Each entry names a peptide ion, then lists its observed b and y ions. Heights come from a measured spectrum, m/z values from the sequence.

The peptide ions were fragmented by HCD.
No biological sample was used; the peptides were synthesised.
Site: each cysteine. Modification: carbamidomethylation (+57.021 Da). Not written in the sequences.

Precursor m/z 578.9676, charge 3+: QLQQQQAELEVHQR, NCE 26
175.119 / 10 <y1>
220.622 / 8 <y3(2+)>
242.150 / 32 <b2>
270.156 / 12 <y4(2+)>
303.178 / 18 <y2>
334.677 / 12 <y5(2+)>
370.208 / 21 <b3>
391.219 / 32 <y6(2+)>
440.236 / 46 <y3>
455.741 / 23 <y7(2+)>
491.259 / 65 <y8(2+)>
498.267 / 9 <b4>
539.305 / 43 <y4>
555.289 / 71 <y9(2+)>
619.318 / 75 <y10(2+)>
626.326 / 8 <b5>
668.347 / 53 <y5>
683.347 / 100 <y11(2+)>
747.376 / 89 <y12(2+)>
754.384 / 3 <b6>
781.432 / 43 <y6>
803.918 / 20 <y13(2+)>
825.421 / 5 <b7>
910.474 / 36 <y7>
954.464 / 10 <b8>
981.511 / 28 <y8>
1109.570 / 9 <y9>

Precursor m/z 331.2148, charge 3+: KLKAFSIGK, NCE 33
147.113 / 21 <y1>
159.113 / 1 <y3(2+)>
202.629 / 1 <y4(2+)>
204.134 / 100 <y2>
221.163 / 1 <b4(2+)>
242.186 / 11 <b2>
276.163 / 1 <y5(2+)>
294.697 / 1 <b5(2+)>
317.218 / 20 <y3>
338.213 / 2 <b6(2+)>
370.281 / 1 <b3>
375.729 / 6 <y7(2+)>
404.250 / 22 <y4>
441.318 / 1 <b4>
551.319 / 5 <y5>
588.387 / 1 <b5>
622.356 / 14 <y6>
675.419 / 1 <b6>
750.451 / 3 <y7>

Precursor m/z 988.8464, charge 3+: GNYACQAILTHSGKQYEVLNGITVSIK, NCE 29
147.113 / 43 <y1>
172.072 / 52 <b2>
335.135 / 100 <b3>
347.229 / 46 <y3>
406.172 / 41 <b4>
446.297 / 15 <y4>
547.345 / 38 <y5>
717.451 / 31 <y7>
751.364 / 13 <b14(2+)>
765.298 / 16 <b7>
815.394 / 18 <b15(2+)>
831.493 / 49 <y8>
868.483 / 24 <y16(2+)>
937.013 / 14 <y17(2+)>
944.578 / 42 <y9>
961.447 / 30 <b17(2+)>
987.536 / 31 <y18(2+)>
991.467 / 14 <b9>
1043.646 / 29 <y10>
1044.078 / 43 <y19(2+)>
1067.523 / 17 <b19(2+)>
1100.620 / 29 <y20(2+)>
1136.139 / 42 <y21(2+)>
1172.688 / 23 <y11>
1200.168 / 31 <y22(2+)>
1280.184 / 62 <y23(2+)>
1315.702 / 48 <y24(2+)>
1335.752 / 24 <y12>

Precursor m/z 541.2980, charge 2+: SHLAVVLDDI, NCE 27
132.102 / 100 <y1>
225.098 / 8 <b2>
247.129 / 36 <y2>
338.182 / 15 <b3>
360.724 / 4 <b7(2+)>
362.156 / 10 <y3>
409.219 / 25 <b4>
418.237 / 5 <b8(2+)>
508.288 / 57 <b5>
607.356 / 83 <b6>
720.440 / 21 <b7>
835.467 / 20 <b8>

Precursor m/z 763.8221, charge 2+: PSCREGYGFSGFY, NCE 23
182.081 / 32 <y1>
185.092 / 12 <b2>
329.150 / 48 <y2>
345.123 / 3 <b3>
386.171 / 10 <y3>
425.679 / 2 <b7(2+)>
454.190 / 4 <b8(2+)>
473.203 / 22 <y4>
501.224 / 11 <b4>
527.724 / 15 <b9(2+)>
571.240 / 39 <b10(2+)>
591.764 / 1 <y10(2+)>
599.751 / 93 <b11(2+)>
620.271 / 6 <y5>
630.266 / 15 <b5>
671.780 / 2 <y11(2+)>
673.285 / 100 <b12(2+)>
677.293 / 8 <y6>
687.288 / 12 <b6>
715.296 / 3 <y12(2+)>
840.356 / 5 <y7>
850.351 / 34 <b7>
897.378 / 3 <y8>
907.373 / 18 <b8>
1054.441 / 47 <b9>
1141.473 / 21 <b10>
1182.521 / 4 <y10>
1198.495 / 53 <b11>
1342.552 / 10 <y11>
1345.563 / 14 <b12>
1429.584 / 12 <y12>

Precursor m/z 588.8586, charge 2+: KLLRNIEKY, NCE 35
182.081 / 55 <y1>
242.186 / 4 <b2>
310.176 / 28 <y2>
434.274 / 13 <b7(2+)>
439.219 / 5 <y3>
498.322 / 40 <b8(2+)>
511.371 / 7 <b4>
625.414 / 11 <b5>
738.498 / 16 <b6>
867.541 / 100 <b7>
935.531 / 23 <y7>
995.636 / 7 <b8>
1048.615 / 15 <y8>

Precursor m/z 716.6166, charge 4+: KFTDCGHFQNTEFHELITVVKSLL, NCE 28
132.102 / 12 <y1>
245.186 / 10 <y2>
276.171 / 8 <b2>
332.218 / 5 <y3>
423.682 / 17 <b7(2+)>
460.313 / 24 <y4>
492.245 / 15 <b4>
497.216 / 6 <b8(2+)>
559.381 / 20 <y5>
561.245 / 6 <b9(2+)>
583.919 / 32 <b14(3+)>
618.267 / 13 <b10(2+)>
626.387 / 5 <y11(2+)>
626.934 / 100 <b15(3+)>
658.450 / 12 <y6>
664.628 / 72 <b16(3+)>
699.921 / 7 <y12(2+)>
702.323 / 26 <b17(3+)>
733.312 / 23 <b12(2+)>
736.006 / 18 <b18(3+)>
759.497 / 43 <y7>
769.028 / 4 <b19(3+)>
791.407 / 5 <y20(3+)>
802.051 / 3 <b20(3+)>
806.846 / 18 <b13(2+)>
846.356 / 9 <b7>
863.432 / 22 <y22(3+)>
872.582 / 19 <y8>
873.760 / 4 <b22(3+)>
875.376 / 8 <b14(2+)>
912.455 / 22 <y23(3+)>
939.897 / 9 <b15(2+)>
985.666 / 13 <y9>
996.439 / 7 <b16(2+)>
1052.981 / 6 <b17(2+)>
1103.505 / 4 <b18(2+)>
1114.708 / 4 <y10>
1153.039 / 4 <b19(2+)>
1202.573 / 6 <b20(2+)>